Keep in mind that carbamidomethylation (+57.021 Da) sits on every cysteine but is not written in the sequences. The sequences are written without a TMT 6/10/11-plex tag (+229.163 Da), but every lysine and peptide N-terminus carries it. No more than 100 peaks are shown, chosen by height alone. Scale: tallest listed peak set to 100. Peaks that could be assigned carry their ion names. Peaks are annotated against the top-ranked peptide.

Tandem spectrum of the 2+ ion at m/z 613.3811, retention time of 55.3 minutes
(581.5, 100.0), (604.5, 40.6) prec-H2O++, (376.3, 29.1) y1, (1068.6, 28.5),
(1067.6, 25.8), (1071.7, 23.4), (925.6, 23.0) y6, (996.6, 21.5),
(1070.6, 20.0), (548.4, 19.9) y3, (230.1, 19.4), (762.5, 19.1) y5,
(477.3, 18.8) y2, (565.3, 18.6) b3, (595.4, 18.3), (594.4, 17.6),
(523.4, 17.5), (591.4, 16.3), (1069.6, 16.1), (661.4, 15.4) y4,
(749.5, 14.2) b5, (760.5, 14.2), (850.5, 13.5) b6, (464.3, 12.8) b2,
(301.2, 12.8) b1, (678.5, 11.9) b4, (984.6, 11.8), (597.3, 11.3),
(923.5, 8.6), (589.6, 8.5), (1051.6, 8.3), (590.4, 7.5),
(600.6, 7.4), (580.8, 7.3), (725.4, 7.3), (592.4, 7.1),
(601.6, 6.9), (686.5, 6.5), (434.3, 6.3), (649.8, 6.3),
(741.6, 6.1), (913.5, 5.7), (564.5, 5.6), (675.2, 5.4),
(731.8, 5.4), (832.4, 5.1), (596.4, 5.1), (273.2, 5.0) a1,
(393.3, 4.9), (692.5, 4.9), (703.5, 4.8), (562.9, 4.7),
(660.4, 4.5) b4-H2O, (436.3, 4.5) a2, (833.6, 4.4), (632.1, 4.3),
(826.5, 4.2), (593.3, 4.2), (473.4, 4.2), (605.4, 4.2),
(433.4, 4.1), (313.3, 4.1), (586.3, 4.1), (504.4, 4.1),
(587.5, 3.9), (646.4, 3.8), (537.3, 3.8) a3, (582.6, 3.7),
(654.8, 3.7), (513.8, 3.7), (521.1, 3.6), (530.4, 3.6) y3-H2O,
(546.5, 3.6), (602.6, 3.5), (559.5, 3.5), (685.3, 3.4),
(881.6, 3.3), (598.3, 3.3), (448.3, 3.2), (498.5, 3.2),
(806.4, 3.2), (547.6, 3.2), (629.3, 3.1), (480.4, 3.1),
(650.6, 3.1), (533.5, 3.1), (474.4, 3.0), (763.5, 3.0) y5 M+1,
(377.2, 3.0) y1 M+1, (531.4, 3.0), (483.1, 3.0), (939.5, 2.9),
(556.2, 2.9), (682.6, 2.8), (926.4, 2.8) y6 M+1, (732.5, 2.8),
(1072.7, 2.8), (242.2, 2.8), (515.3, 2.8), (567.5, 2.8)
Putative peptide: AYTLATK
Match confidence: secure
Mods: only the fixed ones
Molecular formula: C51[13C]8H98N10[15N]2O15
Precursor error: -0.6 ppm
Bond coverage: 6 of 6
From protein: Zinc finger protein 408 (ZNF408, Q9H9D4)
Position in protein: 587-593
Order taken from the database: none

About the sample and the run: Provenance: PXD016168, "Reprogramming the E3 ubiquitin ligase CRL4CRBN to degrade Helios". The sample was taken from Homo sapiens. Conditions of this sample: run type: fraction series; strain: Jurkat; material: cells; health: T-cell acute lymphoblastic leukemia cell line; time: 4 hours; tmt channels: vehicle (DMSO) x3, ALV1 1 µM, ALV2 1 µM; fraction: 22. Cleaved with trypsin. Fragmentation by CID; spectra measured on Orbitrap Fusion Lumos. Fragment m/z values are accurate only to about 0.5.